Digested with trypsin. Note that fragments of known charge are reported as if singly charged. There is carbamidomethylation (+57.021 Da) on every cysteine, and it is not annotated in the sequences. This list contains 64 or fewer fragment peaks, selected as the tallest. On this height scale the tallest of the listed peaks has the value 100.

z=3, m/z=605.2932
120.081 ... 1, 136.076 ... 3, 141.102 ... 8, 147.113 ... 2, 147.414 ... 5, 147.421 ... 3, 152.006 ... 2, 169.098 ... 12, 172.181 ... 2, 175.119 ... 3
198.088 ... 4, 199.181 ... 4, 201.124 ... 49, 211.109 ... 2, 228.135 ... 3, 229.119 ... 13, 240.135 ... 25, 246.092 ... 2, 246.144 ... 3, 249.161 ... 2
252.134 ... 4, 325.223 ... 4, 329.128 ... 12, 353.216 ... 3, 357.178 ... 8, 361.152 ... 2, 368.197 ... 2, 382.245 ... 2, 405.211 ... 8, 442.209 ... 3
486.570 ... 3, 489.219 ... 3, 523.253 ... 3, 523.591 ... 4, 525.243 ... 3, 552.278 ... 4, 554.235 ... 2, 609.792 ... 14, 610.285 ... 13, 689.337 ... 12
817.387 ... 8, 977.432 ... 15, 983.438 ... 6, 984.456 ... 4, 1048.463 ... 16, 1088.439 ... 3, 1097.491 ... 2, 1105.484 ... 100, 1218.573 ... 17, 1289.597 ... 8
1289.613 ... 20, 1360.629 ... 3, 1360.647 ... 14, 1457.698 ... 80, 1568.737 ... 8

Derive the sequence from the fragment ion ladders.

Precursor neutral mass is 1812.858 Da (m/z 605.2932, charge state 3+).

y ladder as read from the C-terminus, with water plus a proton (19.018) as the base:
y1 175.119: +156.101 = R
y3 405.211: +230.092 = a mass that would fit E + T, or M + V
y4 552.278: +147.067 = F
y5 689.337: +137.059 = H
y6 817.387: +128.050 = Q
y7 977.432: +160.045 = C(+57.02)
y8 1048.463: +71.031 = A
y9 1105.484: +57.021 = G
y10 1218.573: +113.089 = L/I
y11 1289.613: +71.040 = A
y12 1360.647: +71.034 = A
y13 1457.698: +97.051 = P
Intact peptide (MH+) less the final y ion: 356.17 = an unread stretch

b series from the N-terminal end, starting value H+ (1.007):
b2 229.119: +228.112 = a mass that would fit D + L/I, or E + V, or M + P
b3 357.178: +128.059 = Q

So far the sequence reads [228.112]QPAALGACQHF[230.092]R, with masses in place of the unread parts. L is written for L/I.

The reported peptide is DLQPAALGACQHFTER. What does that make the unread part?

The gap of 228.112 is DL, calculated 228.111.
The gap of 230.092 is TE, calculated 230.090.
Its calculated mass is 1812.858 Da, and the precursor gives 1812.858.

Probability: 0.99
Peak identities:
mz,ion
120.081,F immonium
141.102,int. PA-CO
169.098,int. PA
175.119,y_1
201.124,a_2
211.109,b_2-H2O
229.119,b_2
240.135,int. PAA
353.216,int. PAAL
357.178,b_3
405.211,y_3
486.570,y_13^3
489.219,y_7^2
552.278,y_4
609.792,y_10^2
689.337,y_5
817.387,y_6
977.432,y_7
1048.463,y_8
1105.484,y_9
1218.573,y_10
1289.613,y_11
1360.647,y_12
1457.698,y_13
1568.737,y_14-NH3